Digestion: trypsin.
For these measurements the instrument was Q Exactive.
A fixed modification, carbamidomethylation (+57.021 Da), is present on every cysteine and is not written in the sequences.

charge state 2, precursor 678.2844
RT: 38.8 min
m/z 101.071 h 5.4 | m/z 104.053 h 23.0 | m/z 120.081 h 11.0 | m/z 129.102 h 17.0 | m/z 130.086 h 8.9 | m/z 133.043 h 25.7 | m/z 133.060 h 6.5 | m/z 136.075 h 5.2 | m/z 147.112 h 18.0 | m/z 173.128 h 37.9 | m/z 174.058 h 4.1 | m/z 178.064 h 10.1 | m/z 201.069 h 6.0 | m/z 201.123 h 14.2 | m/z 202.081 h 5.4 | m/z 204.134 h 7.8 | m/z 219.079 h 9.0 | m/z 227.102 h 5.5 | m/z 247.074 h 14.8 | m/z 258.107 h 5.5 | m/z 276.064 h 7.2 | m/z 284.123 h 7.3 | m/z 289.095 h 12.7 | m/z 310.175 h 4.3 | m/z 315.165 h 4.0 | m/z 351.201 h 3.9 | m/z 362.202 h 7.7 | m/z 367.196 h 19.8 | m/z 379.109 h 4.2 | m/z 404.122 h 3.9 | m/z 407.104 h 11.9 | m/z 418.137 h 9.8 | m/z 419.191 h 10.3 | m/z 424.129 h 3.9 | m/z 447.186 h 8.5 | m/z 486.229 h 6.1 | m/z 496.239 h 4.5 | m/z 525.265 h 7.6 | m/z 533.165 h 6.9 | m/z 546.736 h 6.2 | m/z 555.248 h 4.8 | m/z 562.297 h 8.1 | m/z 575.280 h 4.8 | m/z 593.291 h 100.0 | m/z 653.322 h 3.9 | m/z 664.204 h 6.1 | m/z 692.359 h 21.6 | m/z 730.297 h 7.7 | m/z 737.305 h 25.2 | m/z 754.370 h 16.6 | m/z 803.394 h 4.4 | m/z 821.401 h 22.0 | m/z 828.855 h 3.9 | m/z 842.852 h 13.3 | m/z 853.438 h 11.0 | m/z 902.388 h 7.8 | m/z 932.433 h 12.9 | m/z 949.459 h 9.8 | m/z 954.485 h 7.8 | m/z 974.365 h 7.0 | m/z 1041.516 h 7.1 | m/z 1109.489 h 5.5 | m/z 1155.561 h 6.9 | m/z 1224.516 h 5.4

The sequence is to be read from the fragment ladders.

Since the precursor at m/z 678.2844 has charge 2+, its neutral mass is 1354.554 Da.

We read the y series from the C-terminus, starting from water plus a proton (19.018):
y1 147.112: +128.094 = K
y2 310.175: +163.063 = Y
y3 367.196: +57.021 = G
y4 496.239: +129.043 = E
y5 593.291: +97.052 = P
y6 692.359: +99.068 = V
y7 821.401: +129.042 = E
y8 949.459: +128.058 = Q
y9 1109.489: +160.030 = C(+57.02)
y10 1224.516: +115.027 = D
Interval from the last y ion to the full peptide (MH+): 131.05 = M

b series, read from the N-terminus, beginning at a proton (1.007):
b2 247.074: +246.067 = a gap that could be D + M
b3 407.104: +160.030 = C(+57.02)
b5 664.204: +257.100 = a gap that could be A + W, or C(+57.02) + P, or E + Q

Result: MDCQEVPEGYK, 1354.553 Da (calculated).

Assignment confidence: 0.99
Explained peaks: immonium Q = 101.07, immonium M = 104.05, y_1-H2O = 129.10, y_1-NH3 = 130.09, immonium C(cam) = 133.04, immonium Y = 136.08, y_1 = 147.11, a_2 = 219.08, int(PE) = 227.10, b_2 = 247.07, int(QE) = 258.11, int(DC) = 276.06, int(PEG) = 284.12, int(CQ) = 289.10, y_2 = 310.18, y_3 = 367.20, a_3 = 379.11, int(DCQ) = 404.12, b_3 = 407.10, int(CQE) = 418.14, int(PEGY) = 447.19, y_4 = 496.24, int(DCQE) = 533.17, y_9-NH3(2+) = 546.74, y_9(2+) = 555.25, y_5-H2O = 575.28, y_5 = 593.29, b_5 = 664.20, y_6 = 692.36, y_7-H2O = 803.39, y_7 = 821.40, y_8-NH3 = 932.43, y_8 = 949.46, y_9 = 1109.49, y_10 = 1224.52